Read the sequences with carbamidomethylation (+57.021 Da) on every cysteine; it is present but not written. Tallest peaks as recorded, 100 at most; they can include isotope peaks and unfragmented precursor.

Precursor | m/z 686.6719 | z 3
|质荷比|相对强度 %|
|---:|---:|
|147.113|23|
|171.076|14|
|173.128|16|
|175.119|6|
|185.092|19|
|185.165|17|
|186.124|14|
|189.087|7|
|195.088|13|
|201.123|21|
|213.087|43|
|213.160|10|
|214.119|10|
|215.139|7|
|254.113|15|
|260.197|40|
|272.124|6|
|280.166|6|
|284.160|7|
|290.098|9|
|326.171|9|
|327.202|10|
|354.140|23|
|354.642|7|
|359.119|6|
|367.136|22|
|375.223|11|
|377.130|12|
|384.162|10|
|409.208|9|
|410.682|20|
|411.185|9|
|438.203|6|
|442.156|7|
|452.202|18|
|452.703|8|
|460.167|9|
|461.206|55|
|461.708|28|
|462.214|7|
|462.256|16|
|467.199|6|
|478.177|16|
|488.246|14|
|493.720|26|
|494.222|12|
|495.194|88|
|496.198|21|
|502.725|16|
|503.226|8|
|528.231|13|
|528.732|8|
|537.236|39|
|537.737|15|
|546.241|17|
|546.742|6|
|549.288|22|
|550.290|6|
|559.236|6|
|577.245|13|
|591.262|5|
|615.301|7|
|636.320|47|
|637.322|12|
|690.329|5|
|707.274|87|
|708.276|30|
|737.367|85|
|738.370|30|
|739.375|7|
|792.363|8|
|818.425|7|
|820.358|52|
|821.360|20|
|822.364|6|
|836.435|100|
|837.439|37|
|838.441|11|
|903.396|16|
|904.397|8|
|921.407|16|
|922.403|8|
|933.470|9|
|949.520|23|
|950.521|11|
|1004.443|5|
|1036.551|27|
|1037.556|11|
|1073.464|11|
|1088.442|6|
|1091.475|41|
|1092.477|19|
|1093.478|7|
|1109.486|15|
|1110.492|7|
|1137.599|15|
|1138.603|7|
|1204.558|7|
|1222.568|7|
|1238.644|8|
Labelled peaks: 147.11 y1, 171.08 int TS-H2O, 173.13 int SI-CO, 185.09 int PD-CO, 185.17 int IV-CO, 189.09 int TS, 195.09 b2, 201.12 int SI, 213.09 int PD, 213.16 int IV, 215.14 int LT, 260.20 y2, 290.10 int SSD, 326.17 int PDL, 354.14 b7^2, 354.64 b7^2 13C, 367.14 b4, 375.22 y3, 377.13 int SSSD, 410.68 b8^2, 411.19 b8^2 13C, 452.20 b9-H2O^2, 452.70 b9-H2O^2 13C, 461.21 b9^2, 461.71 b9^2 13C, 462.21 b9^2 13C2, 462.26 y4, 467.20 a5, 495.19 b5, 496.20 b5 13C, 502.73 b10-H2O^2, 503.23 b10-H2O^2 13C, 546.24 b11-H2O^2, 546.74 b11-H2O^2 13C, 549.29 y5, 550.29 y5 13C, 615.30 int PDLTTS, 636.32 y6, 637.32 y6 13C, 707.27 b7, 708.28 b7 13C, 737.37 y7, 738.37 y7 13C, 739.38 y7 13C2, 792.36 a8, 818.43 y8-H2O, 820.36 b8, 821.36 b8 13C, 822.36 b8 13C2, 836.44 y8, 837.44 y8 13C, 838.44 y8 13C2, 903.40 b9-H2O, 904.40 b9-H2O 13C, 921.41 b9, 922.40 b9 13C, 949.52 y9, 950.52 y9 13C, 1004.44 b10-H2O, 1036.55 y10, 1037.56 y10 13C, 1091.48 b11-H2O, 1092.48 b11-H2O 13C, 1093.48 b11-H2O 13C2, 1109.49 b11, 1110.49 b11 13C, 1137.60 y11, 1138.60 y11 13C, 1204.56 b12-H2O, 1222.57 b12, 1238.64 y12
Best match: HGGDQPDLTTSIVTSSSDIK, 99%
Mods: none; Chemical formula: C85H140N24O35; Calculated monoisotopic mass: 2056.9913 Da; Matched intensity: 82%; Source protein: Phosphate acetyltransferase (pta, B6EI60); Protein positions: 45-64; Organism: Aliivibrio salmonicida; Observed mass: 2056.994 Da

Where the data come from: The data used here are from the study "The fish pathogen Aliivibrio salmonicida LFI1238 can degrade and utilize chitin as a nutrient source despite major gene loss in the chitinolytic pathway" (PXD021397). The sample material stems from Aliivibrio salmonicida LFI1238. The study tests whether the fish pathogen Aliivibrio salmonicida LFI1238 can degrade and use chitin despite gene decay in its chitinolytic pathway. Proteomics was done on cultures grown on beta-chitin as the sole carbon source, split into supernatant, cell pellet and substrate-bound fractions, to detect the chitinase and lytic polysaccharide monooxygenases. Recorded for this sample: strain: LFI1238; medium: minimal medium with 1% beta-chitin as sole carbon source; time: mid-exponential phase. The protease used was trypsin. How were the spectra acquired? On Q Exactive, using HCD.